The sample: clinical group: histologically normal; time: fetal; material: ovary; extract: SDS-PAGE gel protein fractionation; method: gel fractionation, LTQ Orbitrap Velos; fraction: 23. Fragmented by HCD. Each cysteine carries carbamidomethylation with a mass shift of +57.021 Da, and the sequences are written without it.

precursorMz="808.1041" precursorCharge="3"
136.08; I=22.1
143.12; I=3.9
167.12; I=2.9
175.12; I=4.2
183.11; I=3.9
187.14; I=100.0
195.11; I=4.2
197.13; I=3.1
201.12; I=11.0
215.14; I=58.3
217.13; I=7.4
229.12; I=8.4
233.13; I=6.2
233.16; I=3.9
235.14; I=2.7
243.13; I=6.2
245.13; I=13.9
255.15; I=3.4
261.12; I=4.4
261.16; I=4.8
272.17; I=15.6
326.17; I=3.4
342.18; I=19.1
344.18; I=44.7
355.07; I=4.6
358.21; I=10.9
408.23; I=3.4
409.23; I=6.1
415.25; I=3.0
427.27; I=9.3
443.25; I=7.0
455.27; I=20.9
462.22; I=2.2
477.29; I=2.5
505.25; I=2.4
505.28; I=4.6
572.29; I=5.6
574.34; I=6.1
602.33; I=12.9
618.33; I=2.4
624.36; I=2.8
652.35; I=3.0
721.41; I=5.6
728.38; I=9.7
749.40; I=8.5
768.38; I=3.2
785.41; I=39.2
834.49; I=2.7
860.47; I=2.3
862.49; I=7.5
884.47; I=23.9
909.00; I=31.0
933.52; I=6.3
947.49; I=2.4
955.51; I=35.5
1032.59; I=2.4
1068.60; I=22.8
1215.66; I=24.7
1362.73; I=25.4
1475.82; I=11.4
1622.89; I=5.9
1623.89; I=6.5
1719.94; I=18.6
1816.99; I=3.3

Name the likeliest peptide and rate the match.
TLEVYPPFLFFLAVGGVYHPR
Certainty: 0.99

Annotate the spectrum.
175.12: y(1) | 272.17: y(2) | 409.23: y(3) | 572.29: y(4) | 728.38: y(6) | 785.41: y(7) | 884.47: y(8) | 955.51: y(9) | 1068.60: y(10) | 1215.66: y(11) | 1362.73: y(12) | 1475.82: y(13) | 1622.89: y(14) | 1719.94: y(15) | 860.47: y(15)^2 | 1816.99: y(16) | 909.00: y(16)^2 | 215.14: b(2) | 344.18: b(3) | 443.25: b(4) | 947.49: b(8) | 255.15: y(2)-NH3 | 768.38: y(7)-NH3 | 197.13: b(2)-H2O | 326.17: b(3)-H2O | 187.14: a(2) | 415.25: a(4) | 167.12: internal PP-CO | 195.11: internal PP | 201.12: internal EV-CO | 217.13: internal PF-CO | 229.12: internal EV | 233.13: internal YP-CO | 233.16: internal FL-CO | 243.13: internal LE | 245.13: internal PF | 261.12: internal YP | 261.16: internal FL | 342.18: internal PPF | 358.21: internal PFL | 408.23: internal FLF | 455.27: internal PPFL | 505.25: internal YPPF | 505.28: internal PFLF | 602.33: internal PPFLF | 652.35: internal PFLFF | 749.40: internal PPFLFF | 136.08: imm(Y) | 1623.89: y(14) isotope

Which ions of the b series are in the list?
b2, b3, b4 and b8.

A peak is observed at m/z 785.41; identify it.
m/z 785.41 is y(7): the last 7 residues (GGVYHPR), charge 1+.

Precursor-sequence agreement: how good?
Using the theoretical m/z of 808.1035, one obtains an error of +0.8 ppm.

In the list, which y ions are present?
y1, y2, y3, y4, y6, y7, y8, y9, y10, y11, y12, y13, y14, y15 and y16.